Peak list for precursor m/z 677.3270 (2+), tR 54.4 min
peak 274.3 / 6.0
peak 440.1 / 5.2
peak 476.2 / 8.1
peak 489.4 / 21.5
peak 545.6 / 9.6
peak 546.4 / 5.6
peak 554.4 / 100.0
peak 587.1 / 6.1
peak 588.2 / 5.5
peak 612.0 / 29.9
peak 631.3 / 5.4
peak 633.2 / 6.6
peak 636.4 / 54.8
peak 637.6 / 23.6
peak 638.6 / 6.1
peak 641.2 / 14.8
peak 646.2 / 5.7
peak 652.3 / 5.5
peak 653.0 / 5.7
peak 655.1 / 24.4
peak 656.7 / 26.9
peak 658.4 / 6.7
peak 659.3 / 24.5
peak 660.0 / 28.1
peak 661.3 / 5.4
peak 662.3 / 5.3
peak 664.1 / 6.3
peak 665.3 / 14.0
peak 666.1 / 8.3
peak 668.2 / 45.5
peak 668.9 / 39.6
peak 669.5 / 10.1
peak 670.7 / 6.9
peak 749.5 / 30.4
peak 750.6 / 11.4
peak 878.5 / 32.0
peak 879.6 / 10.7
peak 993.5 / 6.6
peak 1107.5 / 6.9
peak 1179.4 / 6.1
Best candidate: MDNDEIFSKVR 0.99
Mods: none
Monoisotopic mass: 1352.6395 Da
Intensity explained: 57%
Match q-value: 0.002
Neutral mass: 1352.639 Da
Residues the ladder does not order: S8-K9
Peak annotations: {"y9++": 554.4, "y5": 636.4, "prec-H2O++": 668.2, "y7": 878.5, "y6": 749.5, "y10++": 612.0, "y4": 489.4, "y6 isotope": 750.6, "y7 isotope": 879.6, "y9-H2O++": 545.6, "b4": 476.2, "y9": 1107.5, "y8": 993.5, "b10": 1179.4, "b5-H2O": 587.1, "y2": 274.3}

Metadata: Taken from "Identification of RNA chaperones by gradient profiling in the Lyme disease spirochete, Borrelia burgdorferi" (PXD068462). The sample is from Borreliella burgdorferi. Conditions of this sample: run type: fraction series; strain: B31-5A4; material: cell lysate; medium: BSK-II medium; extract: glycerol gradient 10-40% fraction; fraction: fraction 2. The peptides result from digestion with trypsin. Spectra were recorded on LTQ Orbitrap Velos using CID fragmentation. Fragment tolerance: 0.5 m/z.